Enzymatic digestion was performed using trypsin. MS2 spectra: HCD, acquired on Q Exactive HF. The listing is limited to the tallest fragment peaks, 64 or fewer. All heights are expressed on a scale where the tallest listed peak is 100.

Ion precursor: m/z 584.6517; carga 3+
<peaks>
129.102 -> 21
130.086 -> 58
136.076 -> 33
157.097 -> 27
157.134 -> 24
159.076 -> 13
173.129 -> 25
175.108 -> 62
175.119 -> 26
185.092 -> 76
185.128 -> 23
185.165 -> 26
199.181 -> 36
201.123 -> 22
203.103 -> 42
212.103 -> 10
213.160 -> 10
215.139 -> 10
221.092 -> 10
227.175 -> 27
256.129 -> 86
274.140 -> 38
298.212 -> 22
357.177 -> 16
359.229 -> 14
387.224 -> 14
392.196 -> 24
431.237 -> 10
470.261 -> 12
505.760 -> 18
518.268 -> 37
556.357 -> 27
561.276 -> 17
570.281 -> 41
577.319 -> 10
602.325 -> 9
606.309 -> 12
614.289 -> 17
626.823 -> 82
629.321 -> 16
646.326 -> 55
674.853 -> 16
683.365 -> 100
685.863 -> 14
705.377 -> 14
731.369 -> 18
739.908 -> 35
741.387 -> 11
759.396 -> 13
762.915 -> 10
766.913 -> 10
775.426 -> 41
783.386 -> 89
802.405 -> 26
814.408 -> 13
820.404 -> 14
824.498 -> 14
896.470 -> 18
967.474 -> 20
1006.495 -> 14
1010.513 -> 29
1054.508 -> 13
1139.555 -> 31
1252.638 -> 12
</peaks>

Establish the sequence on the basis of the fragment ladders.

The 3+ precursor ion, m/z 584.6517, has neutral mass 1750.933 Da.

The y series goes from the C-terminus, and its starting value is water plus a proton (19.018):
y1 175.119: +156.101 = R
y? 431.237: +256.118 = maybe Q + Q
y? 518.268: +87.031 = S
y? 646.326: +128.058 = Q
y? 783.386: +137.060 = H
y? 896.470: +113.084 = L/I
y? 1010.513: +114.043 = N
y? 1139.555: +129.042 = E
y? 1252.638: +113.083 = L/I
End of the y ladder to MH+: 499.30 = a stretch that the mass alone does not identify

The b series goes from the N-terminus, and its starting value is a proton (1.007):
b2 203.103: +202.096 = maybe A + M, or T + T; order not shown
b3 274.140: +71.037 = A
b4 387.224: +113.084 = L/I

Joining the ladders at b 387.224 and y 1252.638: 113.09 = L/I

The steps fix <202.096>ALLLENLHQS<256.118>R, where a mass stands for residues that they leave open. L is written for L/I.

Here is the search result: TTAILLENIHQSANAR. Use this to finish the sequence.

202.096 Da is TT, whose residues add up to 202.095.
256.118 Da is ANA, whose residues add up to 256.117.
Whole peptide: calculated 1750.933 Da, measured 1750.933.

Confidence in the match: 0.99
Fragment ions:
int AI-28	157.134
int SA	159.076
a2	175.108
y1	175.119
b2-18	185.092
int AI	185.128
int IL-28	199.181
b2	203.103
int IL	227.175
b3-18	256.129
b3	274.140
int AIL	298.212
int LEN	357.177
a4	359.229
b4	387.224
y7^2	392.196
y4	431.237
int LLEN	470.261
y9^2	505.760
y5	518.268
y10-18^2	561.276
y10^2	570.281
y11^2	626.823
y6	646.326
y12-17^2	674.853
y12^2	683.365
y13^2	739.908
y14-17^2	766.913
y14^2	775.426
y7	783.386
y8	896.470
y9	1010.513
y10	1139.555
y11	1252.638
Probably co-isolated: LSFDTEASVAK (2+), giving b2 201.123, y7 705.377, y8 820.404, y9 967.474, y10 1054.508